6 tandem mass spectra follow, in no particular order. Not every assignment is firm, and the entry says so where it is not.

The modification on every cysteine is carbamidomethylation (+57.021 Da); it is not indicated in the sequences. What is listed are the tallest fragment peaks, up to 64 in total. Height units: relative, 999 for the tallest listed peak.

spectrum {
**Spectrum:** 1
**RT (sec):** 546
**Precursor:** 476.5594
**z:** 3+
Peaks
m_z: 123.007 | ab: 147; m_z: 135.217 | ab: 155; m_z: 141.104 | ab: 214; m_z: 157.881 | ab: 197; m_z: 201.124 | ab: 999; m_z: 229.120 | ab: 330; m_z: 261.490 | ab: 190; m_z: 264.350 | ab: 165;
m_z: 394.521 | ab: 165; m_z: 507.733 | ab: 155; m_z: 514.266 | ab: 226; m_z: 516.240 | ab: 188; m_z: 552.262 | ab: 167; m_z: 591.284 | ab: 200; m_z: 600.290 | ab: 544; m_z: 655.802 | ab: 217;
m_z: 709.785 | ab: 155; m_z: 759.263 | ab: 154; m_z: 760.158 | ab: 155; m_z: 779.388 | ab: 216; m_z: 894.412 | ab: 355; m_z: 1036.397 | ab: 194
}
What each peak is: 514.266: y4, 779.388: y6 +HQ, 894.412: y7 +N(deam), 516.240: y8++ +H, 600.290: y10++ +PA, 229.120: b2 +VE, 507.733: y8-NH3++, 591.284: y10-H2O++, 655.802: y11-H2O++, 201.124: a2
Proposed peptides:
- VEPAHN(deam)HQHTEK (likely, 80%)
Neutral mass: 1426.656 Da

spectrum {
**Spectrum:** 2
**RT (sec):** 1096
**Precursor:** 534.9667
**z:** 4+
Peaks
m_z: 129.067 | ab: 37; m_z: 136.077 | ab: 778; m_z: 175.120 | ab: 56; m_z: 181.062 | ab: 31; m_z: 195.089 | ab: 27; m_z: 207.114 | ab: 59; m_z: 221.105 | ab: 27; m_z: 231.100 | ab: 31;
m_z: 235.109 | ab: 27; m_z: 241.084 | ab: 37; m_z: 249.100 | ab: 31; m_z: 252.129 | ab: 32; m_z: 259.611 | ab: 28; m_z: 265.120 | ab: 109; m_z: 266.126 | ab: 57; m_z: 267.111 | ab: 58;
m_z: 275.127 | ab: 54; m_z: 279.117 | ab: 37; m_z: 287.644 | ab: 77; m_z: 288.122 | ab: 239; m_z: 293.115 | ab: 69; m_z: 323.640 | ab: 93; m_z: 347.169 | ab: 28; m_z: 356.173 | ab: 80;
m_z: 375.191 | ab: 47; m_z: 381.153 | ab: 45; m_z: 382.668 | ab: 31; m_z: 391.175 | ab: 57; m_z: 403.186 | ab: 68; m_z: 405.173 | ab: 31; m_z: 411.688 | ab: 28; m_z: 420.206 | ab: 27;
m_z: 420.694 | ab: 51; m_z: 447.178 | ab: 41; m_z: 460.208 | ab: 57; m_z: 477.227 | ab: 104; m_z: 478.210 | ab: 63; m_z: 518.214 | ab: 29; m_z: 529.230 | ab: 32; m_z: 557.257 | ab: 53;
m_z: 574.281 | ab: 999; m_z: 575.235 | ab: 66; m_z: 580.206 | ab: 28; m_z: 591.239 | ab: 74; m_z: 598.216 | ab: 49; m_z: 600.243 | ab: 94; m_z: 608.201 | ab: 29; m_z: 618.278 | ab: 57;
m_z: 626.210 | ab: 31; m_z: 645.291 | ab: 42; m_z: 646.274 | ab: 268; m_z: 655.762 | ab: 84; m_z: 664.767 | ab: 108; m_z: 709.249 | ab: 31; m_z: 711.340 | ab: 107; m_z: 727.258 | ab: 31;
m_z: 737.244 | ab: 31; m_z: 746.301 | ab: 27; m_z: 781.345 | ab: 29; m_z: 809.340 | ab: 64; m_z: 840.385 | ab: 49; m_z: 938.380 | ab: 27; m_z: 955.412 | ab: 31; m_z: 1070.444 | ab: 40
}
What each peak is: 175.120: y1 +R, 420.206: y3 +MN, 477.227: y4 +G, 574.281: y5 +P, 287.644: y5++, 711.340: y6 +H, 356.173: y6++, 840.385: y7 +E, 420.694: y7++, 955.412: y8 +D, 478.210: y8++, 1070.444: y9 +D, 600.243: y10++ +E, 664.767: y11++ +E, 746.301: y12++ +Y, 129.067: b2 +GA, 266.126: b3 +H, 403.186: b4 +H, 460.208: b5 +G, 575.235: b6 +N(deam), 288.122: b6++, 646.274: b7 +A, 323.640: b7++, 809.340: b8 +Y, 405.173: b8++, 938.380: b9 +E, 557.257: y5-NH3, 411.688: y7-H2O++, 591.239: y10-H2O++, 655.762: y11-H2O++, 279.117: b6-H2O++, 375.191: a4, 618.278: a7, 781.345: a8, 195.089: HG internal, 207.114: AY-CO internal, 235.109: AY internal, 249.100: EH-H2O internal, 265.120: YE-CO internal, 267.111: EH internal, 275.127: HH internal, 293.115: YE internal, 381.153: HGN(deam)A internal, 447.178: HHGN(deam) internal, 136.077: imm(Y)
Proposed peptides:
- GAHHGN(deam)AYEEDDEHPGMNR (very likely, 95%)
Calculated monoisotopic mass: 2135.8351 Da; From protein: DnaJ homolog subfamily A member 1 (LOC113500490, A0A7E5W8U8); Protein positions: 380-398; Neutral mass: 2135.838 Da

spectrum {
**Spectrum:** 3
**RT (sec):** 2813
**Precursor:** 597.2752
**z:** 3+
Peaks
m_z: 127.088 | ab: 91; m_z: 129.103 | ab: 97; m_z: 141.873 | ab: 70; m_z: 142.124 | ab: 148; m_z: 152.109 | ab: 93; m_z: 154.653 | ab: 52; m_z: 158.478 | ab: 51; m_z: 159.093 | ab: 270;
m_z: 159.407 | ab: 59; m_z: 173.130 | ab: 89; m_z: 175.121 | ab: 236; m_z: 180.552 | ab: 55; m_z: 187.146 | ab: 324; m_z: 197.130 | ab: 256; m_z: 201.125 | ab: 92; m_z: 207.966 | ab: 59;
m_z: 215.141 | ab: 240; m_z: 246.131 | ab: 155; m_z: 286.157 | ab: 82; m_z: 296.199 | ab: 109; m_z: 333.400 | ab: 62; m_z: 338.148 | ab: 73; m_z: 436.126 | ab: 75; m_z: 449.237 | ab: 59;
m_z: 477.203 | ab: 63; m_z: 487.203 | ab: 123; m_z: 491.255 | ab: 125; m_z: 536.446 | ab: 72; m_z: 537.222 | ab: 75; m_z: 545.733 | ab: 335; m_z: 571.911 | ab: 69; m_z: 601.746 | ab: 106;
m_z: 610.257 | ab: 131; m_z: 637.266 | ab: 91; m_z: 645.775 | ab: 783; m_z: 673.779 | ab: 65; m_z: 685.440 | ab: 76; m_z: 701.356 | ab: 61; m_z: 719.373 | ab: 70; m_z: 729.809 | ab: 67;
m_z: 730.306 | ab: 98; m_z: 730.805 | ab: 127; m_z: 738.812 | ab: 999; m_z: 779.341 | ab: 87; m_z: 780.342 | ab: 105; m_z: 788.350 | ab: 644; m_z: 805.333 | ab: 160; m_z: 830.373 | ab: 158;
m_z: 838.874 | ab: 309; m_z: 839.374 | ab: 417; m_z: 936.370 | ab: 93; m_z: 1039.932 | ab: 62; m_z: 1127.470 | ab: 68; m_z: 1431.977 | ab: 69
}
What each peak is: 175.121: y1 +R, 491.255: y3 +CR, 246.131: y3++, 477.203: y7++, 545.733: y8++ +H, 610.257: y9++ +E, 645.775: y10++ +A, 738.812: y11++ +W, 788.350: y12++ +V, 838.874: y13++ +T, 215.141: b2 +LT, 730.306: b12++, 805.333: y6-NH3, 936.370: y7-NH3, 537.222: y8-NH3++, 601.746: y9-NH3++, 637.266: y10-NH3++, 729.809: y11-H2O++, 779.341: y12-H2O++, 197.130: b2-H2O, 296.199: b3-H2O, 187.146: a2, 173.130: TV-CO internal, 201.125: TV internal, 286.157: VW internal, 338.148: AEH internal, 159.093: imm(W), 730.805: b12++ 13C, 839.374: y13++ 13C
Proposed peptides:
- LTVWAEHMSEDCRR (near certain, 99%)
Calculated monoisotopic mass: 1788.8036 Da; From protein: 60S ribosomal protein L3 (LOC113506956, A0A7E5WYP5); Protein positions: 103-116; Neutral mass: 1788.804 Da

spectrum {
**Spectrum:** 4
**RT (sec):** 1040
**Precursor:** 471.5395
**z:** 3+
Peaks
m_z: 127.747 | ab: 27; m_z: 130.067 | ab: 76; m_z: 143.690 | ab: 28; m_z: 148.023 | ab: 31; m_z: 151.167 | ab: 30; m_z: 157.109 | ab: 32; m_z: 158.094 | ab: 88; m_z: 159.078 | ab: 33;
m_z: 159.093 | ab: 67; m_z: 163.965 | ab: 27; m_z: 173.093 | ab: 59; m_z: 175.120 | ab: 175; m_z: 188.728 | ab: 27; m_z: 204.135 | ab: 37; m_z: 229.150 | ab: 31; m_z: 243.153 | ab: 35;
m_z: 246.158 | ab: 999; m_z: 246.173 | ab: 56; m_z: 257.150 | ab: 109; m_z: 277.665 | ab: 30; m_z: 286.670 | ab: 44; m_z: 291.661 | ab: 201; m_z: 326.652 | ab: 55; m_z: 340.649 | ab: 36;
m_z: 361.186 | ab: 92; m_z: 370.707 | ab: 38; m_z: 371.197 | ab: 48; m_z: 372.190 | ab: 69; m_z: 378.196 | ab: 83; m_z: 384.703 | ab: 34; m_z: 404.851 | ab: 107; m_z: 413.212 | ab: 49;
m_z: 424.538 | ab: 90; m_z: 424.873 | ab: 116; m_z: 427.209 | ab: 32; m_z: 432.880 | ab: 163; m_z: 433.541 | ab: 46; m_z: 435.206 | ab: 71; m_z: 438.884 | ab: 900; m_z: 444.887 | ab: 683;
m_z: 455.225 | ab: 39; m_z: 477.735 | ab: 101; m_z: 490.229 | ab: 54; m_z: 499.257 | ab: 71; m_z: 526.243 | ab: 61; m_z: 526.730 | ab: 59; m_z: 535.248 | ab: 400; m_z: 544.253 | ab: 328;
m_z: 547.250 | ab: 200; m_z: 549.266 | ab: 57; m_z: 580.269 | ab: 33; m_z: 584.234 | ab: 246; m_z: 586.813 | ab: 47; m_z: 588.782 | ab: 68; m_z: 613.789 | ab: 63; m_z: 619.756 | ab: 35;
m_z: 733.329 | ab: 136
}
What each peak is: 175.120: y1 +R, 246.158: y2 +A, 361.186: y3 +D, 490.229: y4 +E, 547.250: y5 +G, 733.329: y6 +W, 404.851: y9+++ +RRS(ph), 257.150: b4++, 340.649: b5++ +S(ph), 584.234: b9++, 619.756: b10++ +A, 157.109: y1-H2O, 158.094: y1-NH3, 291.661: b5-H3PO4++, 384.703: b6-H3PO4++, 413.212: b7-H3PO4++, 477.735: b8-H3PO4++, 535.248: b9-H3PO4++, 173.093: a2, 438.884: precursor-H3PO4+++, 159.093: imm(W)
Proposed peptides:
- AERRS(ph)WGEDAR (near certain, 98%)
Calculated monoisotopic mass: 1411.5994 Da; Neutral mass: 1411.597 Da

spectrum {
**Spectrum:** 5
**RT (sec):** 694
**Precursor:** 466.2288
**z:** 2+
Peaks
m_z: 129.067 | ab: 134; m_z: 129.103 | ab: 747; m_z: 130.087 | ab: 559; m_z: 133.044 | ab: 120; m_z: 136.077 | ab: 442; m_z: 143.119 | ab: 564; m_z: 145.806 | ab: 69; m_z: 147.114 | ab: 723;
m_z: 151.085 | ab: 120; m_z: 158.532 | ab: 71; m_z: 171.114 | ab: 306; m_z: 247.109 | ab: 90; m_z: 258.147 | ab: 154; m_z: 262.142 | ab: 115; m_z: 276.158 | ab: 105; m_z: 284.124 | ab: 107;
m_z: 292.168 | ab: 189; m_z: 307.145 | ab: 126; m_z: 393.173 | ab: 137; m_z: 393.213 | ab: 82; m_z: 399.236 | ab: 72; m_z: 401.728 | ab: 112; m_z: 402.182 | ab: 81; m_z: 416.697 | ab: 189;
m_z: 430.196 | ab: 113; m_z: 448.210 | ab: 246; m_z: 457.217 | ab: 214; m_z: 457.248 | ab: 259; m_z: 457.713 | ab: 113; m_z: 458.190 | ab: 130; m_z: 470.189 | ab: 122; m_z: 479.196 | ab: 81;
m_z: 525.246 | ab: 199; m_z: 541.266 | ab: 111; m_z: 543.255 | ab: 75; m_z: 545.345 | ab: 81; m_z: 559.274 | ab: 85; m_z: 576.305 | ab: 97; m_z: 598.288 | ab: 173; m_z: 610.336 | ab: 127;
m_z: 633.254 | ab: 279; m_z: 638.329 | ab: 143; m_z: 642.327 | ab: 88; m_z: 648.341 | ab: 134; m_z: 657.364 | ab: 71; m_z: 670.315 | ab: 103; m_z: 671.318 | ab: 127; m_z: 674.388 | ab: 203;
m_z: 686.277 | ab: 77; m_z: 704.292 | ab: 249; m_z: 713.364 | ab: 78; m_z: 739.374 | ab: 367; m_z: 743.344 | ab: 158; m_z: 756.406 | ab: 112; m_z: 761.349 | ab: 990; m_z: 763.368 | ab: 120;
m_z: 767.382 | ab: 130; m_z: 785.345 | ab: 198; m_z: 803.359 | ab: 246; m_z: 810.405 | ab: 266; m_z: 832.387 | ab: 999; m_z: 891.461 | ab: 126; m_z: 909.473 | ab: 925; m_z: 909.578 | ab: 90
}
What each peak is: 147.114: y1 +K, 284.124: y2 +D(na), 470.189: y4 +GE, 598.288: y5 +K, 761.349: y6 +Y, 832.387: y7 +A, 416.697: y7++, 171.114: b2 +VA, 648.341: b6, 785.345: b7 +D(na), 129.103: y1-H2O, 130.087: y1-NH3, 743.344: y6-H2O, 143.119: a2, 292.168: YK internal, 136.077: imm(Y)
Proposed peptides:
- VAYKGEDK with a sodium ion in place of a proton (+21.982 Da) (unlocalised) (very likely, 90%)
Neutral mass: 930.443 Da

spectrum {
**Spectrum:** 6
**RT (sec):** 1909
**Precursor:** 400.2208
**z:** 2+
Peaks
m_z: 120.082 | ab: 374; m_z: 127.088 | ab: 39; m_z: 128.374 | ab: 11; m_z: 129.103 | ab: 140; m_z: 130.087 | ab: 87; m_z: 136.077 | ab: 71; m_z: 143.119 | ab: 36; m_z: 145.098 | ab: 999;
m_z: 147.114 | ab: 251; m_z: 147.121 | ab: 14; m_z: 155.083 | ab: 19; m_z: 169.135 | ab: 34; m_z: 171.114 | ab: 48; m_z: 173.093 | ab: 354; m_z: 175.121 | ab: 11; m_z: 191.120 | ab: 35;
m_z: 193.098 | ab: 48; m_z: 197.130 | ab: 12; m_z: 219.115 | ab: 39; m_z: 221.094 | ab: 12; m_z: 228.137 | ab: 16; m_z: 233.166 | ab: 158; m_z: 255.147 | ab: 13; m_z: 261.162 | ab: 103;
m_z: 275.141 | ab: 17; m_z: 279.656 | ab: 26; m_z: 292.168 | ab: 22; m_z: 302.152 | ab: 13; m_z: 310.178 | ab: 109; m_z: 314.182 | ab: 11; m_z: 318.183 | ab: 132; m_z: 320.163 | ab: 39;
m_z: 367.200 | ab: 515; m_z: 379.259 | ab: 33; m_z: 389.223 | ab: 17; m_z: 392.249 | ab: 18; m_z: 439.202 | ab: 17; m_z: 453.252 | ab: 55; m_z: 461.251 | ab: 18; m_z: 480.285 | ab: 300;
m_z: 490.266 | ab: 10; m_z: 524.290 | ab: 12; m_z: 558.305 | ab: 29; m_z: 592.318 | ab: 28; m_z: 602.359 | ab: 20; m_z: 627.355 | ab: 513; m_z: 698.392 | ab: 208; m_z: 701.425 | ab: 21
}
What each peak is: 147.114: y1 +K, 310.178: y2 +Y, 367.200: y3 +G, 480.285: y4 +I, 627.355: y5 +F, 314.182: y5++, 698.392: y6 +A, 173.093: b2 +TA, 320.163: b3 +F, 490.266: b5 +IG, 129.103: y1-H2O, 130.087: y1-NH3, 155.083: b2-H2O, 302.152: b3-H2O, 145.098: a2, 292.168: a3, 143.119: IG-CO internal, 171.114: IG internal, 191.120: AF-CO internal, 193.098: GY-CO internal, 219.115: AF internal, 221.094: GY internal, 233.166: FI-CO internal, 261.162: FI internal, 318.183: FIG internal, 389.223: AFIG internal, 120.082: imm(F), 136.077: imm(Y)
Proposed peptides:
- TAFIGYK (very likely, 85%)
- TAFLGYK (long shot, 10%)
The sequence fits with Ile and with Leu.
Calculated monoisotopic mass: 798.4276 Da; From protein: 60S ribosomal protein L3 (LOC113506956, A0A7E5WYP5); Protein positions: 44-50; Neutral mass: 798.427 Da

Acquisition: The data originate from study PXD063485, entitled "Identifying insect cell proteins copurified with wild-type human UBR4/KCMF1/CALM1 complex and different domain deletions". Sample from Trichoplusia ni. Sample conditions: strain: High Five cells; material: purified recombinant human UBR4/KCMF1/CALM1 complex with copurified insect proteins; extract: HisTrap affinity and size-exclusion purification. The digestion used trypsin. Precursors were fragmented using HCD; instrument: Orbitrap Exploris 480.